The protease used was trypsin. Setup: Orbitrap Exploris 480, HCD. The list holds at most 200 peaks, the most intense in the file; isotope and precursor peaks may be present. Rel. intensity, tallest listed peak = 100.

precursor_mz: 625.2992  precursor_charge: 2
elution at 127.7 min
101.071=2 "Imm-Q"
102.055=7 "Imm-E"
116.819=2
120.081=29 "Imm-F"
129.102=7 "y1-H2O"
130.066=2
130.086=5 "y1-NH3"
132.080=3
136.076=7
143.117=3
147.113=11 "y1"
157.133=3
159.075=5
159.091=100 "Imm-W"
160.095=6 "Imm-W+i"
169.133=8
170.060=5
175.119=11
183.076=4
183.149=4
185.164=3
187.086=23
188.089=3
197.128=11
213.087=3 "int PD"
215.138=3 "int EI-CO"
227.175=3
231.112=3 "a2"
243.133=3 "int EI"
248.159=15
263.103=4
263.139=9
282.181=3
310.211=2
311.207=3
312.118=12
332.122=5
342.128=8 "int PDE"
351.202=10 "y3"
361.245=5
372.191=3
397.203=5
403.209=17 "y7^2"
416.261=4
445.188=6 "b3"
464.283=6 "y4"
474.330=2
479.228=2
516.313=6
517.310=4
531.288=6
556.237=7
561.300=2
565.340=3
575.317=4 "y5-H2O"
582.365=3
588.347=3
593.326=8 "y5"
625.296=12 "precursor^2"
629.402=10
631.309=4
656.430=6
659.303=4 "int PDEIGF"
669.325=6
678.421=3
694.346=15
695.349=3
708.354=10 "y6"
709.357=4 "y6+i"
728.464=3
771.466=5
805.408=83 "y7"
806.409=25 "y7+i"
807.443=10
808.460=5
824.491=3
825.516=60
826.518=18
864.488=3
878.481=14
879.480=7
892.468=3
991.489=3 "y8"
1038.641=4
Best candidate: [-17.0265]-QFWPDEIGFK
Confidence: firm, 99%
Modified residues: cyclisation to pyroglutamate on the N-terminus
Precursor mass error: +1.9 ppm
Intensity explained: 50%
Bonds covered: 7 of 9
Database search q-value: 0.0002